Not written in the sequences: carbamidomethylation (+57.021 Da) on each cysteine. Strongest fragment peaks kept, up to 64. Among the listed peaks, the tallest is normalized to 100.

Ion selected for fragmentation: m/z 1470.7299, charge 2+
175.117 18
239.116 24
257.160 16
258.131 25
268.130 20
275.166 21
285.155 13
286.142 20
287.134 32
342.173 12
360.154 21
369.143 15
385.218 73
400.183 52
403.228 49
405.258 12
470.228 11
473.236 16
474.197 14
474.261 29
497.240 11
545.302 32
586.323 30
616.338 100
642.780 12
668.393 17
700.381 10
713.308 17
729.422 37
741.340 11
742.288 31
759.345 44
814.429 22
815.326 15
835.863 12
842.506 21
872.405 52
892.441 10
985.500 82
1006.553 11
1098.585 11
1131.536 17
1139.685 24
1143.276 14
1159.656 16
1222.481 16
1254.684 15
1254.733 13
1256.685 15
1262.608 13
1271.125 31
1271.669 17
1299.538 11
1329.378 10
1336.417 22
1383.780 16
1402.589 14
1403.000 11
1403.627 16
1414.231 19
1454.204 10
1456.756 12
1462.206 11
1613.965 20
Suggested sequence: [+42.0106]-ATANPFDLLLDDDNEDPSLLIAAAQQK (prob. 0.99)
Modifications: acetylation on the N-terminus; Formula: C128H202N32O47; Calculated monoisotopic mass: 2939.4400 Da; Error: +1.8 ppm; Explained intensity: 63%; Order taken from the database: T2-A3, F6-D7, D11-E15, P17-L19, Q26-K27
Ion assignments: 275.17 y2; 403.23 y3; 474.26 y4; 545.30 y5; 616.34 y6; 729.42 y7; 842.51 y8; 1139.69 y11; 1254.68 y12; 1271.13 y23^2; 1414.23 y26^2; 286.14 b3; 400.18 b4; 497.24 b5; 759.35 b7; 872.41 b8; 985.50 b9; 1098.59 b10; 257.16 y2-H2O; 385.22 y3-H2O; 1262.61 y23-NH3^2; 268.13 b3-H2O; 1462.21 parent-NH3^2; 287.13 internal TAN; 342.17 internal AAAQ; 360.15 internal PFD; 473.24 internal PFDL; 474.20 internal NPFD; 586.32 internal PFDLL

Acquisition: The sample is from Morus alba. For digestion, trypsin was used. Spectra from 6550 iFunnel Q-TOF LC/MS, fragmentation method CID.